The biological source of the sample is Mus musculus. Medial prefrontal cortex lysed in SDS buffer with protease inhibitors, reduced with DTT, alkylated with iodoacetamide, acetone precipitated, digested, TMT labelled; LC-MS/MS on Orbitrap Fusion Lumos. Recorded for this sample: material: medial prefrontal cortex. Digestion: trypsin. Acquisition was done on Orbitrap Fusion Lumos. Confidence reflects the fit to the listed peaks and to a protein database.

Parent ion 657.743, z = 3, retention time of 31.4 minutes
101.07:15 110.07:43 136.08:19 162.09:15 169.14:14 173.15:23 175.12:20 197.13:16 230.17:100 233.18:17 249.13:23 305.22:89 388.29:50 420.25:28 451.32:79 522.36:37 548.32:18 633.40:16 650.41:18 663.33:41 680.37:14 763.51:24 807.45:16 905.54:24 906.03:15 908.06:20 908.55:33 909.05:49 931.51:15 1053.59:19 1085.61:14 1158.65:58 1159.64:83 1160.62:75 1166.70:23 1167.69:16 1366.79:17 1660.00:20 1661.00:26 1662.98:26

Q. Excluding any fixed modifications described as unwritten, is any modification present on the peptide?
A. Yes, the peptide is modified: a TMTpro tag on the N-terminus, a TMTpro tag on K4 and a TMTpro tag on K9.

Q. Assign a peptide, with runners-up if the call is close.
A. (+304.21)-NEDK(+304.21)LLQAK(+304.21) - firm, 99%

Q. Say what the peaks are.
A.
imm(Q)	101.07
tag ion	305.22
y1+	451.32
y2+	522.36
b4++	548.32
y3-NH3+	633.40
y3+	650.41
b3+	663.33
y4+	763.51

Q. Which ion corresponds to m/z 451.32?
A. For m/z 451.32, the assignment is y1+: the last residue (K), charge 1+.

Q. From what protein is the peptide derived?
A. 3-ketodihydrosphingosine reductase (Kdsr, Q6GV12), residues 65 to 73.

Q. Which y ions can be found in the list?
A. y1, y2, y3 and y4.